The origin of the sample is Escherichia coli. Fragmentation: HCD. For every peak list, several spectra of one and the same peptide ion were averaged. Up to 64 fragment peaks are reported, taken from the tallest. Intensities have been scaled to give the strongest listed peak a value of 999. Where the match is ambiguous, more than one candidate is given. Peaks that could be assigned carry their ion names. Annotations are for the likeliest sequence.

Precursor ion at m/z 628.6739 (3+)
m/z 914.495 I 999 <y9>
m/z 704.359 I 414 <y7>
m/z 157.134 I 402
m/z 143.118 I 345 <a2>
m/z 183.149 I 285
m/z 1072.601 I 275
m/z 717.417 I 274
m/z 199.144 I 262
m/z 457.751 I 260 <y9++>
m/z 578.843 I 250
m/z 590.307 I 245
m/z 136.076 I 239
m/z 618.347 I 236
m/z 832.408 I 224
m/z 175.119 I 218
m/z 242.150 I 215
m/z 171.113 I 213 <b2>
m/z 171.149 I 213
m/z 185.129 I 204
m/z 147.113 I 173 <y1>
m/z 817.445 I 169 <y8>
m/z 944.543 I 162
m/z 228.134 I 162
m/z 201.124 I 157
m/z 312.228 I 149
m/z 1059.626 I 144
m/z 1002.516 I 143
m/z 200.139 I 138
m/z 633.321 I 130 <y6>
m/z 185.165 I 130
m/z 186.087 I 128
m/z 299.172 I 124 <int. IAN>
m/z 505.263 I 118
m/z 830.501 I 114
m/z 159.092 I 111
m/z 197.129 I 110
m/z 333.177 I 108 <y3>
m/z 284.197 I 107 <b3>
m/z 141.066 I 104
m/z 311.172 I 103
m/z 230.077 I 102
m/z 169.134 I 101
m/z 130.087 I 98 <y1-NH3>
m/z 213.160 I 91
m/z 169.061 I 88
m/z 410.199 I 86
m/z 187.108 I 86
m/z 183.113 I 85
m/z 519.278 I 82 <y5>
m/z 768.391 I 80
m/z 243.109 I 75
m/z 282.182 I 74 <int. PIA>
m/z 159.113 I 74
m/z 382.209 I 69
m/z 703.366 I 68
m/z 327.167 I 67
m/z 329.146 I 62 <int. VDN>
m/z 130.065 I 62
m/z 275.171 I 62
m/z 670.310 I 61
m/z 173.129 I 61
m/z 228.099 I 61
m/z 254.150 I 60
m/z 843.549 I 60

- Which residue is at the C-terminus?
  Lysine, K.

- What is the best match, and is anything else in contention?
  - GLISASVDNLPIANSVADK | very high

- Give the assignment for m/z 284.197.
  Identity of m/z 284.197: b3 - the first 3 residues (GLI), charge 1+.

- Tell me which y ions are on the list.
  y1, y3, y5, y6, y7, y8 and y9.

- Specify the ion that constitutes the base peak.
  That peak, m/z 914.495, is y9: the last 9 residues (PIANSVADK), charge 1+.